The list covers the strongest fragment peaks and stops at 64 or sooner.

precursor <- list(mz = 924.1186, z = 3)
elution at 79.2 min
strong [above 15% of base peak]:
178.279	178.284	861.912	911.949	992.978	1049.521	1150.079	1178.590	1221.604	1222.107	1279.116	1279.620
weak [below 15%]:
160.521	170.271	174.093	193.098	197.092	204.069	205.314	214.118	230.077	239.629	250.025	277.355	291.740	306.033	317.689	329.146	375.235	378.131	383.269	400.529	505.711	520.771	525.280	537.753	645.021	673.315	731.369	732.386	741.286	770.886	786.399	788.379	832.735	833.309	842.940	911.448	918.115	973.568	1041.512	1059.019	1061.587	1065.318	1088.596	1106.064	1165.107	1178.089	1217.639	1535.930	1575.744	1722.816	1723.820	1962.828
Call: VNDSGSIIYVFDNEEDIKDLESIR
Estimated confidence: very high, 99%
Modifications: none; Molecular formula: C120H188N30O45; Precursor mass error: -0.2 ppm; Explained intensity: 54%; Bond coverage: 14 of 23; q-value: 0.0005; Protein: SPbeta prophage-derived uncharacterized lipoprotein YonS (yonS, O31942); Position in protein: 154-177; Order taken from the database: V1-N2, G5-S6, D12-E14, I17-K18, D19-E21, S22-R24
Peak identities:
- y17 2+, 1049.521
- y22 2+ isotope, 1279.620
- y16 2+, 992.978
- y21 2+ isotope, 1222.107
- y20 2+ isotope, 1178.590
- y22 2+, 1279.116
- y15 2+ isotope, 911.949
- y14 2+, 861.912
- y21 2+, 1221.604
- y18 2+, 1106.064
- y20 2+, 1178.089
- b2, 214.118
- b3, 329.146
- y15 2+, 911.448
- parent-H2O 3+, 918.115
- y13, 1575.744
- y14 isotope, 1723.820
- y10, 1217.639
- b7, 673.315
- y8, 973.568
- y3, 375.235
- y13 2+, 788.379
- b8, 786.399
- y14, 1722.816
- y9, 1088.596
- y6, 732.386
- b2-NH3, 197.092
- ND internal, 230.077

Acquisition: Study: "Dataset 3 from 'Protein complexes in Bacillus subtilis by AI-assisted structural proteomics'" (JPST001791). The sample is from Bacillus subtilis subsp. subtilis str. 168. Enzymatic digestion was performed using trypsin. For these measurements the instrument was Orbitrap Fusion Lumos.